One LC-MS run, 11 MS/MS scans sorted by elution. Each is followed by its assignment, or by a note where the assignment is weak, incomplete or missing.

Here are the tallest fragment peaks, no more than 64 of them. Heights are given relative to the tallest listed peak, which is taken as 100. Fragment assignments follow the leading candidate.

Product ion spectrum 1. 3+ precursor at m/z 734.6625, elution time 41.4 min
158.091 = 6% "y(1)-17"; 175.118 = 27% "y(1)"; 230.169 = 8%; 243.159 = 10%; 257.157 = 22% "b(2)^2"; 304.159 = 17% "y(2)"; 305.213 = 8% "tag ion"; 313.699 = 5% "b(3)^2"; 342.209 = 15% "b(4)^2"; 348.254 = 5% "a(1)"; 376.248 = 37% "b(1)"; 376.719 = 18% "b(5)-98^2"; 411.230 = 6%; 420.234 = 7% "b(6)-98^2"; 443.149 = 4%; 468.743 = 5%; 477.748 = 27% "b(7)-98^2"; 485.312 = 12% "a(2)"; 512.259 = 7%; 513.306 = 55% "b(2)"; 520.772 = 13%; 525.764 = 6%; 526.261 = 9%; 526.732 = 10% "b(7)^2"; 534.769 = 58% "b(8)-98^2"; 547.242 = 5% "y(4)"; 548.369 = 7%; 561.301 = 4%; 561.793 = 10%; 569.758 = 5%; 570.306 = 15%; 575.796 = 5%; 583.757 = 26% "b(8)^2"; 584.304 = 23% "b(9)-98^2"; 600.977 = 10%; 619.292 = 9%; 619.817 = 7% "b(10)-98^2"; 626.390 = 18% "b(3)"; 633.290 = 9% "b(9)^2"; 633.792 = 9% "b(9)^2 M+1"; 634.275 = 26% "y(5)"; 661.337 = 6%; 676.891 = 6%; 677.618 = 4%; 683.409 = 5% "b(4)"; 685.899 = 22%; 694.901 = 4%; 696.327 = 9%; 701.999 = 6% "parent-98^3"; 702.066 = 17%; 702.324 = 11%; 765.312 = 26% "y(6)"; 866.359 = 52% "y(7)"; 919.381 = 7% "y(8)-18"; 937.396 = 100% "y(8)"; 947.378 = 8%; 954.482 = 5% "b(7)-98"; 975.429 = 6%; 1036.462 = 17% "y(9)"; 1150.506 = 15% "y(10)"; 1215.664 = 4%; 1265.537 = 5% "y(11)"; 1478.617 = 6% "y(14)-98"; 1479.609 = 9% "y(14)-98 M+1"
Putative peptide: (tmtpro)-AHLGS(ph)SDNVATMSNEER
Estimated confidence: 0.90
Not ruled out: (tmtpro)-AHLGSS(ph)DNVATMSNEER 0.05
Intensity explained: 75%
Backbone bonds with an ion: 14 of 16
Stretches of unproven order: S5-S6, N14-E15

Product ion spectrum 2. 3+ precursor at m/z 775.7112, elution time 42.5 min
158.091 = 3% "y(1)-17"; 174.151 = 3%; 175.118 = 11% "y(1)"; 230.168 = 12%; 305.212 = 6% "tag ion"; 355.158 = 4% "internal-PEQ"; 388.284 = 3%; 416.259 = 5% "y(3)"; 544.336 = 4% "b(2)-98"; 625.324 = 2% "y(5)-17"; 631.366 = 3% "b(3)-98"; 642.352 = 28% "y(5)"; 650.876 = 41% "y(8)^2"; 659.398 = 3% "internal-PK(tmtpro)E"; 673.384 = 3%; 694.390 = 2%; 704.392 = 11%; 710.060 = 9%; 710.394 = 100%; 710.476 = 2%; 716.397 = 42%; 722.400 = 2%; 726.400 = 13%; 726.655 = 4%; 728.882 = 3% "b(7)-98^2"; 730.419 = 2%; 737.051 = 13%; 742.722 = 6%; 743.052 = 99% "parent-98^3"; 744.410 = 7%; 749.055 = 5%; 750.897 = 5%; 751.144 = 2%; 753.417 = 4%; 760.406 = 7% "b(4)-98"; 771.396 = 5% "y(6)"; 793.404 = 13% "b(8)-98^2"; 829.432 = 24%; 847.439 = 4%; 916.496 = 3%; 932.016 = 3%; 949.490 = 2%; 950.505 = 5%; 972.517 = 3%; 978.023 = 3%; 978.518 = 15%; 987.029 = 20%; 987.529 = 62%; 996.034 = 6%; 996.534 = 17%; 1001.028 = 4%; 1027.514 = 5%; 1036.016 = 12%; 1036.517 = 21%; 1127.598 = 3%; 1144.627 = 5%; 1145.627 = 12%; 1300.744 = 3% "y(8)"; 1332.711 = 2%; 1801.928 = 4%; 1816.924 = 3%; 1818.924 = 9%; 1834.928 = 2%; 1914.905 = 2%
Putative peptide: (ac)-S(ph)K(tmtpro)SES(ph)PK(tmtpro)EPEQLR
Estimated confidence: 0.70
Not ruled out: (ac)-SK(tmtpro)S(ph)ES(ph)PK(tmtpro)EPEQLR 0.25

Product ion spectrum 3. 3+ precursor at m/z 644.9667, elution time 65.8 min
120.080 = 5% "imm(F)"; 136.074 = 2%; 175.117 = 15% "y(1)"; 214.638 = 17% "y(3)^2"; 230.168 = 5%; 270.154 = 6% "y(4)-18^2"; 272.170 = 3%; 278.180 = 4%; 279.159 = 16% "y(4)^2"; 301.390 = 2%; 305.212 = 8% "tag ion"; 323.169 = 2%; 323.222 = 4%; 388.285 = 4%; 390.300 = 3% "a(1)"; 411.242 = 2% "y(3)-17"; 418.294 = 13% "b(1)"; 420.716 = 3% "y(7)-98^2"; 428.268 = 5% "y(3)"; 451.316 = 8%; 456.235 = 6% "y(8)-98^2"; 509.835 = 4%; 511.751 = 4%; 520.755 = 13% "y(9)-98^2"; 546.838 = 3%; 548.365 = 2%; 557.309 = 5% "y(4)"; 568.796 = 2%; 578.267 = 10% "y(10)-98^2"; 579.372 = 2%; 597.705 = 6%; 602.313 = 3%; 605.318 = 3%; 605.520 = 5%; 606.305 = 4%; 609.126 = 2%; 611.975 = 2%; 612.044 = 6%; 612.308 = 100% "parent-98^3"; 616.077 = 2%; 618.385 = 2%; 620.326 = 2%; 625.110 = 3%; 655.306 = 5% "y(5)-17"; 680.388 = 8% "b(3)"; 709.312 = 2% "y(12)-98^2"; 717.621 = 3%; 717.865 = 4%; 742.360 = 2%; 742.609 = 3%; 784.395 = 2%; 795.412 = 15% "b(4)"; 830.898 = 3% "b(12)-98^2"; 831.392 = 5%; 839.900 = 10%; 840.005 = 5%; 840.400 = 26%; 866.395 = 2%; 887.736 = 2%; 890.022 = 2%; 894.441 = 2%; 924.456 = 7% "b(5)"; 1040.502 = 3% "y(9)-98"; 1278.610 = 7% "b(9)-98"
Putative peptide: (tmtpro)-LFDDEAS(ph)VDEPRR
Estimated confidence: 0.99
Intensity explained: 63%
Backbone bonds with an ion: 7 of 12
Stretches of unproven order: F2-D3, A6-D9, P11-R12

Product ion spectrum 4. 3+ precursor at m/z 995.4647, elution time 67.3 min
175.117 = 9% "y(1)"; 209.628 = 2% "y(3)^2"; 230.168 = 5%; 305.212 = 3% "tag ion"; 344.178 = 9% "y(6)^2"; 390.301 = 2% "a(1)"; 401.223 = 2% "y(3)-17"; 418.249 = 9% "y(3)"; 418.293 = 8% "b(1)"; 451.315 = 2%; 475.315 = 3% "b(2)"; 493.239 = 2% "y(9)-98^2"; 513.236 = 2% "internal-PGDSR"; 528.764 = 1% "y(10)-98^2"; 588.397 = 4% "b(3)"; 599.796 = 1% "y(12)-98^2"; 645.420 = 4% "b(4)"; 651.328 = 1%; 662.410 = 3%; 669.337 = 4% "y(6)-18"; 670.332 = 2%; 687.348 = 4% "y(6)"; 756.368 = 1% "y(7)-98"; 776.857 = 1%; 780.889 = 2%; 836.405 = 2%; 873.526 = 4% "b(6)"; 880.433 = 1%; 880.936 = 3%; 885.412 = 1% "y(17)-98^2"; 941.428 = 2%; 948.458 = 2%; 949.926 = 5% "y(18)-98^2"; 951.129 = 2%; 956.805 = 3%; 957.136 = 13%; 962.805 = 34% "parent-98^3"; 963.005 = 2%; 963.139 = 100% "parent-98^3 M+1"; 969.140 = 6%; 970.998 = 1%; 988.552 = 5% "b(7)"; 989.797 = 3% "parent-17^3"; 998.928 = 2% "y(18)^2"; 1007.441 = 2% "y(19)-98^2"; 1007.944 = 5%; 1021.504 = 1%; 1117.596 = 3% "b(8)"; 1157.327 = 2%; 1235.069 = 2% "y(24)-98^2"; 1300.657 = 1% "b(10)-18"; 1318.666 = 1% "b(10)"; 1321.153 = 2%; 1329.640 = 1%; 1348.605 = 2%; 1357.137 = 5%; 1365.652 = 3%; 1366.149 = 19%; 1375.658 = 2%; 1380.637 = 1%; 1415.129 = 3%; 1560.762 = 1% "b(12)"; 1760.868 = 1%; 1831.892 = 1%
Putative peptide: (tmtpro)-LGLGLDDESNNQQAAATQS(ph)PGDSRR
Estimated confidence: 0.98
Intensity explained: 70%
Backbone bonds with an ion: 12 of 24
Stretches of unproven order: L5-D6, S9-N10, N11-Q12, Q13-S19, P20-D22, S23-R24

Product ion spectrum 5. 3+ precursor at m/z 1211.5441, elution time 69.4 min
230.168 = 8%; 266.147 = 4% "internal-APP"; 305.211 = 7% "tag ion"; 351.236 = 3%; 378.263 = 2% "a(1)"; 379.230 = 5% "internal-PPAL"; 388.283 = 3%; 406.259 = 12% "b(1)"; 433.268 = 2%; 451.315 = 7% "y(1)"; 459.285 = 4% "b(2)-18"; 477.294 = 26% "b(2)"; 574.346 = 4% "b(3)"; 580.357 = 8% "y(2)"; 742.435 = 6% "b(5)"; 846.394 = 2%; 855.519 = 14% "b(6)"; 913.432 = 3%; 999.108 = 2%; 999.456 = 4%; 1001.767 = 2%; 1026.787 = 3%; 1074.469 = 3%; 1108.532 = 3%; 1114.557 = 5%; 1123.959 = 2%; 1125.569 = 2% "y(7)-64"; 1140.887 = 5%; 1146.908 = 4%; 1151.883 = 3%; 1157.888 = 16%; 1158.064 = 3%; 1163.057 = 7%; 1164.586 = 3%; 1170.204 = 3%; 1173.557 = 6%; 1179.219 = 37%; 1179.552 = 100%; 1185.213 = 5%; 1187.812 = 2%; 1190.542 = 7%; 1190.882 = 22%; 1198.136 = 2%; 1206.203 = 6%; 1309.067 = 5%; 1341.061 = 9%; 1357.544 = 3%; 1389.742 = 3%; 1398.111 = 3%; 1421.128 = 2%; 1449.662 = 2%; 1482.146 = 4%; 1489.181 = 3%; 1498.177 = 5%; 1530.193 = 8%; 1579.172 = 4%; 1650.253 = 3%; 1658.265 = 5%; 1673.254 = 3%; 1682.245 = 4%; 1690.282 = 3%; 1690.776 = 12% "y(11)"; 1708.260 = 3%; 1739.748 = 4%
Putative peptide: (tmtpro)-TAPPALPTGYDS(ph)EEEEESRPM(ox)SYDEK(tmtpro)
Estimated confidence: 0.40
Not ruled out: (tmtpro)-TAPPALPT(ph)GYDSEEEEESRPM(ox)SYDEK(tmtpro) 0.25; (tmtpro)-TAPPALPTGY(ph)DSEEEEESRPM(ox)SYDEK(tmtpro) 0.15

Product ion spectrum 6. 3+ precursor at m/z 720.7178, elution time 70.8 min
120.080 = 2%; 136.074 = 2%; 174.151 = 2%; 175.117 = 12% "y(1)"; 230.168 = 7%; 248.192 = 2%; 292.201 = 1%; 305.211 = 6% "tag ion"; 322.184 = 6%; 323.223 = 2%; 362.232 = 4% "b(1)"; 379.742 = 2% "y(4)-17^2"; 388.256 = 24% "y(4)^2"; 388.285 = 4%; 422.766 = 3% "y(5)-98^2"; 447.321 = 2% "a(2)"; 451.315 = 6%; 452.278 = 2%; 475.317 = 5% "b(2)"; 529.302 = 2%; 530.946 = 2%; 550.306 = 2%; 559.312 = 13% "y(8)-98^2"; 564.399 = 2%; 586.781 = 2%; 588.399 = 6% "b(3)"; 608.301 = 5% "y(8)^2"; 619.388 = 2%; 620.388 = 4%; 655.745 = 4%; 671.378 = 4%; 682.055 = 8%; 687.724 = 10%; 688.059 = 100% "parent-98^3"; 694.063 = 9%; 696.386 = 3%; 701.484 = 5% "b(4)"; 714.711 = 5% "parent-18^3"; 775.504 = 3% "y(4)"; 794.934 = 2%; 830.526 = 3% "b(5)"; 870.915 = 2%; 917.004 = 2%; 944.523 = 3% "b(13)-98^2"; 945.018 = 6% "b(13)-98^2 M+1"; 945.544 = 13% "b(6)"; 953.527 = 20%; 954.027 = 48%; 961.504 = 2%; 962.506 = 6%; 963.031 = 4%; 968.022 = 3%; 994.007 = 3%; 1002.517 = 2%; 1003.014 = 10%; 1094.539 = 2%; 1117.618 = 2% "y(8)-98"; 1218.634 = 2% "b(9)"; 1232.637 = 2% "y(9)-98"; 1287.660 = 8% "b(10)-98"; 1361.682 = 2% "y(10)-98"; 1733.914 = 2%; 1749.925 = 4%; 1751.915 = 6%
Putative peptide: (tmtpro)-GILLEDGSES(ph)PAK(tmtpro)R
Estimated confidence: 0.98
Intensity explained: 53%
Backbone bonds with an ion: 9 of 13
Stretches of unproven order: G7-E9, P11-K13

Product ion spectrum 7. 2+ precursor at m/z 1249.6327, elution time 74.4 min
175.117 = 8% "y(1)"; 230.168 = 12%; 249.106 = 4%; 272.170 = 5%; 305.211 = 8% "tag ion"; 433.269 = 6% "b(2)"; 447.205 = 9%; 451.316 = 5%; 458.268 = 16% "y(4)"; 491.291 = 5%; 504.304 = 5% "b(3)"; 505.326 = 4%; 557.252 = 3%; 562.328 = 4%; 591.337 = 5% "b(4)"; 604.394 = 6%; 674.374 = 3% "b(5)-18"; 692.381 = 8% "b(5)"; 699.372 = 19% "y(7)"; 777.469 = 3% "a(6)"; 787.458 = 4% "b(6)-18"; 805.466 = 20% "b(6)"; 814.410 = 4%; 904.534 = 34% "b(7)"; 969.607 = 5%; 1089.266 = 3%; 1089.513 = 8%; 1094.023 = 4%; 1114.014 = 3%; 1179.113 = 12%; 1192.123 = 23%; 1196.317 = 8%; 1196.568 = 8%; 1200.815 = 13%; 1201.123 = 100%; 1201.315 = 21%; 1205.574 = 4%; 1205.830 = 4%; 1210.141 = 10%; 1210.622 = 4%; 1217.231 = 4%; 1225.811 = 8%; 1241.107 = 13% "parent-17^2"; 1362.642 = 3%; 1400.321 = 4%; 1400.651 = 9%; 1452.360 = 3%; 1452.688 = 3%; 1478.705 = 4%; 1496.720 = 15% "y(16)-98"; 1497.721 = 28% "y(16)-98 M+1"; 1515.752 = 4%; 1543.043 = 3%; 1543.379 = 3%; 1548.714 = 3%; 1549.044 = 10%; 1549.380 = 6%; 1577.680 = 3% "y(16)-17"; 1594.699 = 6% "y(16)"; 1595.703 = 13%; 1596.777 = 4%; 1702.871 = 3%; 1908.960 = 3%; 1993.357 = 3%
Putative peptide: (tmtpro)-GAASTLVPGVSETSAS(ph)PGSPSVR
Estimated confidence: 0.60
Not ruled out: (tmtpro)-GAASTLVPGVS(ph)ETSASPGSPSVR 0.15; (tmtpro)-GAASTLVPGVSETS(ph)ASPGSPSVR 0.10

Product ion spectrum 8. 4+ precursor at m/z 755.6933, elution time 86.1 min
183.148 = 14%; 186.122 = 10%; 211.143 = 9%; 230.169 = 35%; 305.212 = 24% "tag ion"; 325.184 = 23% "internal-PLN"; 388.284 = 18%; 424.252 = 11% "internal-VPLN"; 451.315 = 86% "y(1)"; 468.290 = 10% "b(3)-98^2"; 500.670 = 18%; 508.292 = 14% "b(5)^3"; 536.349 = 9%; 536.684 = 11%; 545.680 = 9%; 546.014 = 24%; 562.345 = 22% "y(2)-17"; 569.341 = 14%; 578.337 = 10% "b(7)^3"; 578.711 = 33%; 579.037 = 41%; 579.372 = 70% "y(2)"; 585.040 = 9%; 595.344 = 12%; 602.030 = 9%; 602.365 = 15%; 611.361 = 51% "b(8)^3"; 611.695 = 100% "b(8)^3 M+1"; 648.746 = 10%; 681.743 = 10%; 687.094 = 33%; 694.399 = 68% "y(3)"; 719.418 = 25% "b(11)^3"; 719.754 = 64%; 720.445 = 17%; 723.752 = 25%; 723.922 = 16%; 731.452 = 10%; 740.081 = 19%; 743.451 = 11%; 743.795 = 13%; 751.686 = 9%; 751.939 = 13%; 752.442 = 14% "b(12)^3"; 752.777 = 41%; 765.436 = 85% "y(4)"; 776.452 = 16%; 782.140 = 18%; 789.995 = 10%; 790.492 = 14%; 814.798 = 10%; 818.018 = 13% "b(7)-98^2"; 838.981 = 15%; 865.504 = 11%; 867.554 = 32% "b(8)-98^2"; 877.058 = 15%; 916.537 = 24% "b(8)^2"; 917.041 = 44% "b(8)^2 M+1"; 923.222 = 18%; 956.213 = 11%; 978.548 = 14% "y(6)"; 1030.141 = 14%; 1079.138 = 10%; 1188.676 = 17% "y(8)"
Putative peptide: (tmtpro)-K(tmtpro)ES(ph)K(tmtpro)GPIVPLNVADQK(tmtpro)
Estimated confidence: 0.99
Intensity explained: 50%
Backbone bonds with an ion: 9 of 15
Stretches of unproven order: K1-G5, P6-I7, P9-L10

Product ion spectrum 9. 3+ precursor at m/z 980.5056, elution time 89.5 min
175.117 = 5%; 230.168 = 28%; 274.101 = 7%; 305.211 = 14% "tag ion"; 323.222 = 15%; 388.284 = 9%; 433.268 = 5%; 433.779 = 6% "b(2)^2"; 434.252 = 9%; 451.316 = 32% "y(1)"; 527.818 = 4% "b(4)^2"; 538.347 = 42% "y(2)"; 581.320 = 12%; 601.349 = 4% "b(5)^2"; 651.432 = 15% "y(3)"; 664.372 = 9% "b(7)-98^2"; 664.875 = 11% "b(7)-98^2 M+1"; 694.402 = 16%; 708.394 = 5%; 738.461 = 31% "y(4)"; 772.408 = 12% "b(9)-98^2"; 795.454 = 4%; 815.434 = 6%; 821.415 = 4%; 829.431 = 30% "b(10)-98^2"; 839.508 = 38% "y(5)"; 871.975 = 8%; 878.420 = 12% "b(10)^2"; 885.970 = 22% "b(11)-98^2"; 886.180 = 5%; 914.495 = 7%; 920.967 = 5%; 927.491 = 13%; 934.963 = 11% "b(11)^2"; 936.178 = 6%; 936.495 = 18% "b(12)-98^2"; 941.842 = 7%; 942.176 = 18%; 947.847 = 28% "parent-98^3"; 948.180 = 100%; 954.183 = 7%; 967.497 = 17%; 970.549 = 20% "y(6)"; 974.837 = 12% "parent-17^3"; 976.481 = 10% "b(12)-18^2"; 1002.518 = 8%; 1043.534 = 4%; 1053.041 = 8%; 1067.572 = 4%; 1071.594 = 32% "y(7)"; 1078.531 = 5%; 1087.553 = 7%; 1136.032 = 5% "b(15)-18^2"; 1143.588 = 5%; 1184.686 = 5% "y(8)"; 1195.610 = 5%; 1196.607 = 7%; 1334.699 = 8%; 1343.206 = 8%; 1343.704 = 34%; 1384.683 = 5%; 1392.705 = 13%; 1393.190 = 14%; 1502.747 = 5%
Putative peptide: (tmtpro)-K(tmtpro)ETSFGS(ph)SENITMTSLSK(tmtpro)
Estimated confidence: 0.90
Not ruled out: (tmtpro)-K(tmtpro)ETSFGSS(ph)ENITMTSLSK(tmtpro) 0.05
Intensity explained: 48%
Backbone bonds with an ion: 11 of 17
Stretches of unproven order: K1-E2, T3-S4, G6-N10

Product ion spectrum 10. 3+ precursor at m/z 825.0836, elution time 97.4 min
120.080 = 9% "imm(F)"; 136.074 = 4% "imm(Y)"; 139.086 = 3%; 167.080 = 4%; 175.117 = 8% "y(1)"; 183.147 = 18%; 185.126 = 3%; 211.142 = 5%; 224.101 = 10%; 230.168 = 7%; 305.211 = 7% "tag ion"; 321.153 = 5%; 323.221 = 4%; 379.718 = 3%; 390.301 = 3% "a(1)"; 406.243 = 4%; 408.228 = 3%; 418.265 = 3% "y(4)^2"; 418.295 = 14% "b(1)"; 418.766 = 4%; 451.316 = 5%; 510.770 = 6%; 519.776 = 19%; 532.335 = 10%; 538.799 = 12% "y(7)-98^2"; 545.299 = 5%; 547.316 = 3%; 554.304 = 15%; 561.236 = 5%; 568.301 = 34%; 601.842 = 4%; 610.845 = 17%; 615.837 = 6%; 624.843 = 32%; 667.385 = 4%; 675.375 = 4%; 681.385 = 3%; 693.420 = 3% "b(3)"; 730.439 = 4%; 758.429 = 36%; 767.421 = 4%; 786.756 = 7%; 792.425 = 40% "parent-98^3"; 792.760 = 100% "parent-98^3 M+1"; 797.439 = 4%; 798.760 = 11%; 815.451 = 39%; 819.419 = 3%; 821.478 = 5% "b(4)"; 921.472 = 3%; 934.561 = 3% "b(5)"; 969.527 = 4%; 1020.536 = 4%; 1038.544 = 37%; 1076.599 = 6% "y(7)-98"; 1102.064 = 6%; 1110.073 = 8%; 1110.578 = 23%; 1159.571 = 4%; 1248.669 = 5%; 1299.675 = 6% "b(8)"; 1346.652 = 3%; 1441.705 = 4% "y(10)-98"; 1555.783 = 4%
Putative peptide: (tmtpro)-LFQQIYSDGS(ph)DEVK(tmtpro)R
Estimated confidence: 0.99
Intensity explained: 33%
Backbone bonds with an ion: 7 of 14
Stretches of unproven order: F2-Q3, Y6-D8, G9-D11, E12-K14

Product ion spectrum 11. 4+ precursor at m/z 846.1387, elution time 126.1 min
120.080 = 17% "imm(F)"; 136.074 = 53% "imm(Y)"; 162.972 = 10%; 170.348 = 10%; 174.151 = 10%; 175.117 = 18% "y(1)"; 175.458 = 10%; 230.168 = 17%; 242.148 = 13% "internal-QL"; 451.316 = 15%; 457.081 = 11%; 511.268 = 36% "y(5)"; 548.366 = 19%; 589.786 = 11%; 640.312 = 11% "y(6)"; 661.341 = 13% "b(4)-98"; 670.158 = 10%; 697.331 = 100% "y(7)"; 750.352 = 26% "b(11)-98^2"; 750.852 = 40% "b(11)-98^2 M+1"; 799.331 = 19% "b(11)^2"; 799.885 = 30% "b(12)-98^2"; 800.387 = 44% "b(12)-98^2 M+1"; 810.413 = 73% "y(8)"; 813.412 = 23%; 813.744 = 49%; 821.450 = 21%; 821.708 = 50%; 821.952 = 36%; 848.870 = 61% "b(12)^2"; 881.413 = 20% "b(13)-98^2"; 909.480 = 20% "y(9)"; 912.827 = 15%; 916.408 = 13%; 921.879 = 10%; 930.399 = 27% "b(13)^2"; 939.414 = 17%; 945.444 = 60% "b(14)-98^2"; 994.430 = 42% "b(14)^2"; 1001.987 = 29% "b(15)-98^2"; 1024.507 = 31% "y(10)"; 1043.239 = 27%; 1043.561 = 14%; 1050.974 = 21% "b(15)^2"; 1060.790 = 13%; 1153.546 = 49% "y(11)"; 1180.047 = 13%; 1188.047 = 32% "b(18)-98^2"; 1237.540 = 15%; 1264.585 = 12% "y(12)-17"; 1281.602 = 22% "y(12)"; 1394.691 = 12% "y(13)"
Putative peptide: (tmtpro)-AT(ph)DSFSGRFEDVYQLQEDVLGEGAHAR
Estimated confidence: 0.50
Not ruled out: (tmtpro)-ATDS(ph)FSGRFEDVYQLQEDVLGEGAHAR 0.40; (tmtpro)-ATDSFS(ph)GRFEDVYQLQEDVLGEGAHAR 0.05

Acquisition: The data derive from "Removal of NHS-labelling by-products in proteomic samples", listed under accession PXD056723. The study covers Homo sapiens and Bos taurus. The study develops a post-labelling treatment to reverse over-labelling of serine, threonine and tyrosine residues by NHS-ester isobaric (TMT) reagents, aiming to improve identification and quantitation. A BSA/casein digest was treated with methanol, ammonium hydroxide, hydroxylamine or methylamine, and TMTpro-labelled Expi293 human cell peptides were quenched with Tris, hydroxylamine or methylamine, then pooled and phospho-enriched to test compatibility with phosphopeptides. Experimental condition: strain: Expi293; material: cell line tryptic peptides; treatment: pooled quench conditions; extract: phosphopeptide enriched (Zr IMAC); pooled channels: Tris, hydroxylamine, methylamine quench. The peptides come from proteins digested with trypsin. Spectra from Orbitrap Ascend, fragmentation method HCD.